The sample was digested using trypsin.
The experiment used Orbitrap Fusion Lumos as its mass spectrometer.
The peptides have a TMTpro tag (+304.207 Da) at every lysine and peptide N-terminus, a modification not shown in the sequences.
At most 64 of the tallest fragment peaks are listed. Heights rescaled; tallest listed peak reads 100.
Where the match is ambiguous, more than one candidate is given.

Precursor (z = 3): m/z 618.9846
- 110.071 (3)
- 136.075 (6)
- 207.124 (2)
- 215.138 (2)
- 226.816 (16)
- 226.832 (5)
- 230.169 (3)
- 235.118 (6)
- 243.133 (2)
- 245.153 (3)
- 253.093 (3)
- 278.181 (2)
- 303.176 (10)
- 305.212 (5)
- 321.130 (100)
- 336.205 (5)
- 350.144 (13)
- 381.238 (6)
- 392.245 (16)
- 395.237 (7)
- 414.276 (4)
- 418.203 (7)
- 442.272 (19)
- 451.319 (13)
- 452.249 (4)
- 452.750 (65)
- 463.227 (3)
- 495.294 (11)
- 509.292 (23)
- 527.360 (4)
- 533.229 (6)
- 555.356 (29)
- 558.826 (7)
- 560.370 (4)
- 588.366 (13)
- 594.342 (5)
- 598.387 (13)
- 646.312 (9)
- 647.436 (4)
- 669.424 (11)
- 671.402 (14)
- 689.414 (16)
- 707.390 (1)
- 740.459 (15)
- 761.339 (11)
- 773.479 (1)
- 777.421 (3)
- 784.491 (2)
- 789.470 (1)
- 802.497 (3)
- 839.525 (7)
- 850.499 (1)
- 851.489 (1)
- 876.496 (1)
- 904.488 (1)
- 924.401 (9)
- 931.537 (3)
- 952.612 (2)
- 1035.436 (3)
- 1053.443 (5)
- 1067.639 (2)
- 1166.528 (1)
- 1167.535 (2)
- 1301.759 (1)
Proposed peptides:
1) SPVTLEYDLDDAGR - 0.99
Modified residues: only the fixed ones
Elemental formula: C74[13C]7H128N18[15N]2O29
Calculated monoisotopic mass: 1853.9332 Da
Mass error: -0.6 ppm
Bond coverage: 10 of 13
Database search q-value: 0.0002
Measured neutral mass: 1853.932 Da
Order not shown by the fragments: P2-V3, A12-R14
Fragment assignments: imm. Y (136.075), y3 (303.176), intact tag (305.212), b1 (392.245), y4 (418.203), y5 (533.229), a3 (560.370), b3 (588.366), y6 (646.312), b4-H2O (671.402), b4 (689.414), y7 (761.339), b5-H2O (784.491), b5 (802.497), y8 (924.401), b6 (931.537), y9-H2O (1035.436), y9 (1053.443), y10 (1166.528), y10 iso1 (1167.535)
Likely interfering peptide: HLPHDLVAAFK, charge 3, m/z 619.37; its peaks: y1 (451.319), b2 (555.356), y2 (598.387), y3 (669.424), y4 (740.459), b4 (789.470), y5 (839.525), b5 (904.488), y6 (952.612), y7 (1067.639)